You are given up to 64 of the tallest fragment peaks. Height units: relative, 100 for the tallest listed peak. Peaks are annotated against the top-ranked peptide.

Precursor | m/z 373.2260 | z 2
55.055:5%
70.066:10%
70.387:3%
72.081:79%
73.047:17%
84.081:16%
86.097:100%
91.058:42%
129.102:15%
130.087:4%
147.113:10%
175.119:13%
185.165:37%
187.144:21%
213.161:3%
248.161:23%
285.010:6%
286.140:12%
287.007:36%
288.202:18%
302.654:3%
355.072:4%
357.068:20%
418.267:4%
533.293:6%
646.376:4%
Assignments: 147.11 y1 +K | 248.16 y2 +T | 418.27 y4 +GL | 533.29 y5 +D | 646.38 y6 +I | 213.16 b2 +VI | 129.10 y1-H2O | 130.09 y1-NH3 | 185.17 a2 | 286.14 int(IDG) | 72.08 imm. V | 84.08 imm. K-NH3 | 86.10 imm. L/I
Putative peptide: VIDGLTK
Posterior probability: 99%
Lower-ranked matches: nothing close
Modified residues: none
Formula: C33H60N8O11
Calculated mass: 744.4382 Da
Precursor mass error: -0.9 ppm
Intensity explained: 61%
Precursor neutral mass: 744.437 Da

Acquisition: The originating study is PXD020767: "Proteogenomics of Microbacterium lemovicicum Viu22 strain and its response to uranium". The sample is from Microbacterium sp. LEw-1055. The sample: strain: Viu22. Digestion enzyme: trypsin. Instrument | Q Exactive HF.